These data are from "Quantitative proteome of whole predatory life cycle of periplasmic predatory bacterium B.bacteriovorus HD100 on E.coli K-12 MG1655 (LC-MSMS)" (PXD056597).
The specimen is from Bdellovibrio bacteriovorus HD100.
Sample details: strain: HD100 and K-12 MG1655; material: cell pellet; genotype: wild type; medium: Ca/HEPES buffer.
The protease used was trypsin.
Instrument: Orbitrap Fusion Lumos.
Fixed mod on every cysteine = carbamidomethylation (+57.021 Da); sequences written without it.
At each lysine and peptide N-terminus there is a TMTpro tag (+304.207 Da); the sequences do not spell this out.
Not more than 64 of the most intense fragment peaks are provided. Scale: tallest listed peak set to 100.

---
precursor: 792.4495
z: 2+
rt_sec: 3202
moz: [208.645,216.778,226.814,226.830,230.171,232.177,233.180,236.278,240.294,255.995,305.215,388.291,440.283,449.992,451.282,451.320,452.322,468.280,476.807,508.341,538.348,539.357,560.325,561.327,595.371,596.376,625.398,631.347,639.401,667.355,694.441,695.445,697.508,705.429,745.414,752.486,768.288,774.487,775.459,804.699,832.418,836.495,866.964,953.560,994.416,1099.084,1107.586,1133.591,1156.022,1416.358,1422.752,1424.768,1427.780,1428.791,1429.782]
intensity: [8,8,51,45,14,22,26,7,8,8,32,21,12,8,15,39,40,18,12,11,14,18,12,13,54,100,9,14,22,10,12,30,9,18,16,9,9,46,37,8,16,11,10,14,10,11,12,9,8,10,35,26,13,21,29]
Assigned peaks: 451.320 y1; 639.401 y3; 752.486 y4; 953.560 y7; 468.280 b1; 631.347 b2; 832.418 b5; 1133.591 b8; 440.283 a1; 305.215 intact tag
Hits:
1. YYGGSISTK (probable, 90%)
Mods: only the fixed ones
Calculated mass: 1582.8852 Da
Error: -0.5 ppm